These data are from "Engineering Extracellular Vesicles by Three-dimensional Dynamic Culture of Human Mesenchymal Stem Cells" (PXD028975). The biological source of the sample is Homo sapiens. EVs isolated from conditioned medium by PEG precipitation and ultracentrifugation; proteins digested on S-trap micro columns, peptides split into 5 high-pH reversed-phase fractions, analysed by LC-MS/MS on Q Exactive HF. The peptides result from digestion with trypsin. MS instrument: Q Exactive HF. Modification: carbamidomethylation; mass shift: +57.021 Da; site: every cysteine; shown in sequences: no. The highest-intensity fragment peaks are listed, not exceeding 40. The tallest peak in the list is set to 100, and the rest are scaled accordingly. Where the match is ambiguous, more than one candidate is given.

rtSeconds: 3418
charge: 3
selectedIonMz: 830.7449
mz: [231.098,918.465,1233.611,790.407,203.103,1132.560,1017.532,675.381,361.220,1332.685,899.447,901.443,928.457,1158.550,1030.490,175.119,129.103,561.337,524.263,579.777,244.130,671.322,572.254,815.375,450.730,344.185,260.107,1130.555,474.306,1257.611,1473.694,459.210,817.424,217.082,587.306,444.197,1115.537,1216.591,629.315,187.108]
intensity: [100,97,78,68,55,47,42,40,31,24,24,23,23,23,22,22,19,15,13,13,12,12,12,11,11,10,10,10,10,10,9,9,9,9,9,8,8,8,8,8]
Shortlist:
1. TEIDKPSQMQVTDVQDNS[Formyl]ISVK [45%]
2. TEIDKPSQMQVTDVQDNSIS[Formyl]VK [40%]
Observed mass: 2489.213 Da
Assigned peaks under the best match: y1-H2O at 129.10; SV internal at 187.11; a2 at 203.10; TD internal at 217.08; b2 at 231.10; DK internal at 244.13; QM internal at 260.11; b3 at 344.19; y8-H2O++ at 450.73; b4 at 459.21; PSQMQ internal at 572.25; b10++ at 579.78; b5 at 587.31; b11++ at 629.32; b12-NH3++ at 671.32; y6 at 675.38; y7 at 790.41; b8 at 899.45; y8-NH3 at 901.44; y8 at 918.47; y9 at 1017.53; b9 at 1030.49; y10-NH3 at 1115.54; y20++ at 1130.56; y10 at 1132.56; b10 at 1158.55; y11-NH3 at 1216.59; y11 at 1233.61; b11 at 1257.61; y12 at 1332.69; b13 at 1473.69